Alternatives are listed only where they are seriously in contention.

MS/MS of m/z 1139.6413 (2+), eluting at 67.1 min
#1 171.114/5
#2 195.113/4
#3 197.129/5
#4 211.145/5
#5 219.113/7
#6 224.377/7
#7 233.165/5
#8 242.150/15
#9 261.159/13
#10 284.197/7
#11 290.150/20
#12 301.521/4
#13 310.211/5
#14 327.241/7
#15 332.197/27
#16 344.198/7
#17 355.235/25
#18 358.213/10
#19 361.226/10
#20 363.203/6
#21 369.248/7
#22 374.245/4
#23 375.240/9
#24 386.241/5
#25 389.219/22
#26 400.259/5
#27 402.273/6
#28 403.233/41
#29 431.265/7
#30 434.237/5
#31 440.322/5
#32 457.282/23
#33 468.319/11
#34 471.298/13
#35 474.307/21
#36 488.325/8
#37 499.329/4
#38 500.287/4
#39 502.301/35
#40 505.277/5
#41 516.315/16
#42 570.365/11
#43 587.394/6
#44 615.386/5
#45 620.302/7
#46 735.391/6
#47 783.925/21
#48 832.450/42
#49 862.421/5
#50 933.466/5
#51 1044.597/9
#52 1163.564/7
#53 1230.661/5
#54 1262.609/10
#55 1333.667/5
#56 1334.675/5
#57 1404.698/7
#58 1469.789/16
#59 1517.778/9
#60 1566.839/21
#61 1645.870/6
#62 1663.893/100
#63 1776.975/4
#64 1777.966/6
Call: LFAAVLPPPAAADELATEVAALK
Probability correct: 99%
Next best: n/a
PTMs: none
Monoisotopic mass: 2277.2620 Da
Mass error: +2.6 ppm
Explained intensity: 69%
Bonds covered: 10 of 22
Neutral mass: 2277.268 Da
Residues the ladder does not order: L1-F2, P9-A11, A12-D13, E14-V19, A20-K23
Peak labels: {"171.114": "AV internal", "195.113": "PP internal", "211.145": "LP internal", "219.113": "FA internal", "233.165": "a2", "242.150": "AAV internal", "261.159": "b2", "284.197": "AVL internal", "290.150": "FAA internal", "310.211": "VLP internal", "332.197": "b3", "355.235": "AAVL internal", "363.203": "PPPA internal", "375.240": "a4", "389.219": "FAAV internal", "402.273": "y4", "403.233": "b4", "474.307": "a5", "502.301": "b5", "505.277": "PPPAAA internal", "587.394": "a6", "615.386": "b6", "735.391": "y15++", "783.925": "y16++", "832.450": "y17++", "1044.597": "y10", "1230.661": "y12", "1469.789": "y15", "1566.839": "y16", "1645.870": "y17-H2O", "1663.893": "y17", "1776.975": "y18", "1777.966": "y18 M+1"}

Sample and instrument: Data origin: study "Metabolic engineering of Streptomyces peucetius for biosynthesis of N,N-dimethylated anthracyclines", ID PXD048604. The biological source of the sample is Streptomyces peucetius subsp. caesius. Digested with trypsin. Recorded with HCD fragmentation (instrument: Q Exactive HF).